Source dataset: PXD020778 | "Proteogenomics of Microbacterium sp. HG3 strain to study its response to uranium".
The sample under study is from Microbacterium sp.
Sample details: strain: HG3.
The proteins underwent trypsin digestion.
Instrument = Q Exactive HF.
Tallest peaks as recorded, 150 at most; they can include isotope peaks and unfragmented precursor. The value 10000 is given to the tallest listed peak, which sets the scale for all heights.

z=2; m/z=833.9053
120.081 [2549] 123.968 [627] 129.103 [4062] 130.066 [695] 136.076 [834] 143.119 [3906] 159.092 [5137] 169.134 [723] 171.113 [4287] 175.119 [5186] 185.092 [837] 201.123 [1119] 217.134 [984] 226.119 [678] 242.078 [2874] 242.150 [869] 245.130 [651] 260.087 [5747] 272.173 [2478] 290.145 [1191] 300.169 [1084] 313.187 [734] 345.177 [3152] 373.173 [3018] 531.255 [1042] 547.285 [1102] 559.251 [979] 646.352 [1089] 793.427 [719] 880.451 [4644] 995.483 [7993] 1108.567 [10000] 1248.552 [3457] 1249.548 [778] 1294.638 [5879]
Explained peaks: 175.119: y1 +R; 290.145: y2 +D; 547.285: y4 +KE; 646.352: y5 +V; 793.427: y6 +F; 880.451: y7 +S; 995.483: y8 +D; 1108.567: y9 +L; 1294.638: y10 +W; 260.087: b3 +GSD; 373.173: b4 +L; 559.251: b5 +W; 242.078: b3-H2O; 345.177: a4; 531.255: a5; 272.173: int. LW-CO; 300.169: int. LW; 120.081: imm(F); 159.092: imm(W)
Likeliest peptide: GSDLWLDSFVKEDR (prob. 0.99)
Modified residues: none | Error: -2.3 ppm | Intensity explained: 72% | Order taken from the database: G1-D3, K11-E12